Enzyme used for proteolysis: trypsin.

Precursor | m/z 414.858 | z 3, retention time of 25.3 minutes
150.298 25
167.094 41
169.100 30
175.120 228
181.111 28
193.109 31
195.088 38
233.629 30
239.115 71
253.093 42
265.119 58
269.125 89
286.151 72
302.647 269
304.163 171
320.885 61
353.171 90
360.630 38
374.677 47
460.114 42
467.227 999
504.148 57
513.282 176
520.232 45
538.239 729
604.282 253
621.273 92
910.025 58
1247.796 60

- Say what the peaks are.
  - 175.120: y1
- 304.163: y2
- 467.227: y3
- 604.282: y4
- 302.647: y4^2
- 353.171: y5^2
- 286.151: b2
- 538.239: b4
- 269.125: b2-17
- 520.232: b4-18
- 621.273: b5-18
- 239.115: internal TH
- 253.093: internal HD

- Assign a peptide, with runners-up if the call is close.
  1. ERHDTHYER [secure, 99%]